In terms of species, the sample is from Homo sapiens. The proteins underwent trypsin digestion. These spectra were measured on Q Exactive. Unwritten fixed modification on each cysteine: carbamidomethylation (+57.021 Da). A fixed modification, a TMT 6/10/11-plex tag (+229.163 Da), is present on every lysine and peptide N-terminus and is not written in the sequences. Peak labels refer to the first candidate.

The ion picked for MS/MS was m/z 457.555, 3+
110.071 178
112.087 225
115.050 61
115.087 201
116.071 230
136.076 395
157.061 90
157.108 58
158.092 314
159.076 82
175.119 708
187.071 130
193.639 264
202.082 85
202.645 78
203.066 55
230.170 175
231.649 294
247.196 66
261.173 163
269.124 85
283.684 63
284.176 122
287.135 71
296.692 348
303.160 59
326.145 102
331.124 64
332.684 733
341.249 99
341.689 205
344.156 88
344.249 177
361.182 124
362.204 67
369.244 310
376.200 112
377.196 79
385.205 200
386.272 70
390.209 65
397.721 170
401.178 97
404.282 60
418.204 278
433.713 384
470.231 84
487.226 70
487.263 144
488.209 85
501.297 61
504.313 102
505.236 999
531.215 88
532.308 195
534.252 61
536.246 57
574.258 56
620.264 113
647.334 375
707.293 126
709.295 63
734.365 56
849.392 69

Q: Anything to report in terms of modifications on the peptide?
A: Yes, record deamidation on N5.

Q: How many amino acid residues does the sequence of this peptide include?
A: Number of residues: 10.

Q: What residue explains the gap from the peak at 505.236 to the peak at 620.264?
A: That is a gap of 115.028, so it matches asparagine (N) with deamidation (residue mass 115.027).

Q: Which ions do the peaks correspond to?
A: 112.087 = immonium R-NH3 | 115.050 = int. GG | 136.076 = immonium Y | 157.108 = y1-H2O | 158.092 = y1-NH3 | 159.076 = int. GE-CO | 175.119 = y1 | 187.071 = int. GE | 193.639 = b1++ | 202.082 = int. SGG | 203.066 = int. DS | 230.170 = intact tag | 287.135 = y2-NH3 | 331.124 = int. SGGE | 332.684 = b3++ | 344.156 = y3-NH3 | 361.182 = y3 | 376.200 = b4++ | 386.272 = b1 | 401.178 = y4-NH3 | 418.204 = y4 | 433.713 = b5++ | 487.226 = y5-H2O | 488.209 = y5-NH3 | 505.236 = y5 | 532.308 = b2-NH3 | 534.252 = b8++ | 620.264 = y6 | 647.334 = b3-NH3 | 707.293 = y7 | 734.365 = b4-NH3 | 849.392 = b5-NH3

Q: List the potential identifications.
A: RYDSN[Deamidated]SGGER [0.99]

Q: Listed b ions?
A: b1, b3, b4, b5 and b8.